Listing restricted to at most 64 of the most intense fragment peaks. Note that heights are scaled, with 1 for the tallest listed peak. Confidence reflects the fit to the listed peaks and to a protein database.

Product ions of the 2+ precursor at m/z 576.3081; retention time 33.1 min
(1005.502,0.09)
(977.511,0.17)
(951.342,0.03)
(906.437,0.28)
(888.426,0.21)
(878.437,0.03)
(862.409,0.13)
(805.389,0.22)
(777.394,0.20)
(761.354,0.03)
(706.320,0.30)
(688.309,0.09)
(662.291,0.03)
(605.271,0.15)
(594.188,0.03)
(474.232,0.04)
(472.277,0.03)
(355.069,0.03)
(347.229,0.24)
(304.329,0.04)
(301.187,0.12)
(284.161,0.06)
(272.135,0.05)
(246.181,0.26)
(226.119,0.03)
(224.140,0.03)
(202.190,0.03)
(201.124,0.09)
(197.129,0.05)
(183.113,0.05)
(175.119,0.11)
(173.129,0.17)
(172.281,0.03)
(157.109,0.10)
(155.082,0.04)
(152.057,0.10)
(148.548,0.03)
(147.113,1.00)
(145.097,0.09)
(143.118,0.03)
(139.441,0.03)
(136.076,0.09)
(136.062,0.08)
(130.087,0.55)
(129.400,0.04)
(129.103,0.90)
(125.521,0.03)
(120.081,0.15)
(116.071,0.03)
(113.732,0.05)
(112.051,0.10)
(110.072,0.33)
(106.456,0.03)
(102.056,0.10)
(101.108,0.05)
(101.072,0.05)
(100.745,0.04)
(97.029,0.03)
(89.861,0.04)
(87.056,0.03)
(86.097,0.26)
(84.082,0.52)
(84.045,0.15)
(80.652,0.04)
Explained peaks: y1 147.113, y2 246.181, y3 347.229, b2 272.135, b4 474.232, b5 605.271, b6 706.320, b7 805.389, b8 906.437, b9 1005.502, y1-H2O 129.103, y1-NH3 130.087, b6-H2O 688.309, b8-H2O 888.426, a7 777.394, a8 878.437, a9 977.511, internal TV-CO 173.129, internal TV-H2O 183.113, internal TV 201.124, imm(K-NH3) 84.082, imm(K) 101.108
Likeliest peptide: RDTTMTVTVK
Match confidence: 0.99
Modified residues: none
Formula: C47H86N14O17S
Theoretical neutral mass: 1150.6016 Da
Matched intensity: 66%
Bond coverage: 7 of 9
Precursor neutral mass: 1150.602 Da

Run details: Peptides were produced with trypsin as the protease. Run on Q Exactive.